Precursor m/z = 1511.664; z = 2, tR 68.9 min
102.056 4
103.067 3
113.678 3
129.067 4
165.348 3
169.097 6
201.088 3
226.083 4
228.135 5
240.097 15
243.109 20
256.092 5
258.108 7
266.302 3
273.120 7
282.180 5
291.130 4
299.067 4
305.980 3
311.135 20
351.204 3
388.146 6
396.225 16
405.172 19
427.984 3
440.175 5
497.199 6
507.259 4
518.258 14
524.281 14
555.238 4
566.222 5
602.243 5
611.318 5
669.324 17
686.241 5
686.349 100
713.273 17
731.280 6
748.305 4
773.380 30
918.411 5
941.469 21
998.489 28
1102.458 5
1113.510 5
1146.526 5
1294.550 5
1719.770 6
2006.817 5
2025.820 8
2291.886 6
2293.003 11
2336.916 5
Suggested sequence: EQAEGSEPTSGTEGPEHSVN(deam)GPASPALNQGS
Chance of being right: 0.90
Mods: deamidation on N20
Elemental formula: C122H188N36O54
Monoisotopic mass: 3021.3072 Da
Intensity explained: 79%
Cleavages seen: 12 of 30
Protein: Receptor-type tyrosine-protein phosphatase C (PTPRC, P08575)
Species: Homo sapiens
Peak annotations:
291.130  y3
405.172  y4
518.258  y5
686.349  y7
773.380  y8
941.469  y10
998.489  y11
1113.510  y12
1719.770  y18
1146.526  y24++
258.108  b2
602.243  b6
731.280  b7
273.120  y3-H2O
388.146  y4-NH3
669.324  y7-NH3
240.097  b2-H2O
311.135  b3-H2O
440.175  b4-H2O
497.199  b5-H2O
713.273  b7-H2O
2006.817  b20-H2O
102.056  a1
169.097  internal-PA
201.088  internal-AE
228.135  internal-LN
243.109  internal-NQ
282.180  internal-PAL
396.225  internal-PALN
524.281  internal-PALNQ

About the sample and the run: The sample material stems from Homo sapiens. Sample conditions: material: formalin-fixed paraffin-embedded tumor tissue; clinical group: diffuse large B-cell lymphoma; mixed: patient tumor and super-SILAC cell line standard; extract: tryptic peptides, strong anion exchange fractionation. The data were collected using HCD fragmentation.